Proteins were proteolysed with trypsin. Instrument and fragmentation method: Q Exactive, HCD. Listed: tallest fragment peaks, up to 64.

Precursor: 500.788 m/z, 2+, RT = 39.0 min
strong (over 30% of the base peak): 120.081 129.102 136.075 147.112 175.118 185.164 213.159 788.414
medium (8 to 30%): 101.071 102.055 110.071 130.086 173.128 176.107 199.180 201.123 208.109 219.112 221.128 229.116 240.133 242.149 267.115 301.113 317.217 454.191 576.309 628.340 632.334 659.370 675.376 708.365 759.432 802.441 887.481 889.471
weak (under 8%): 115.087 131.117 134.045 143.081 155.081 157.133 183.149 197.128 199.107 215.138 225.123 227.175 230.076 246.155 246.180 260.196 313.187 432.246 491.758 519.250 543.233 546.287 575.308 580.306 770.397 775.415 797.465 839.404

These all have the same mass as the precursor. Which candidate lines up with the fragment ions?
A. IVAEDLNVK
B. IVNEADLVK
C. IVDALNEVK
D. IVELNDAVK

The answer is D, IVELNDAVK. b and y ions matched: 5 for A, 5 for B, 5 for C and 9 for D.

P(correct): 0.99
Identified fragments: 102.055 = Imm-E | 129.102 = y(1)-H2O | 130.086 = y(1)-NH3 | 147.112 = y(1) | 185.164 = a(2) | 213.159 = b(2) | 246.180 = y(2) | 301.113 = int NDA | 317.217 = y(3) | 432.246 = y(4) | 546.287 = y(5) | 659.370 = y(6) | 770.397 = y(7)-H2O | 788.414 = y(7) | 887.481 = y(8)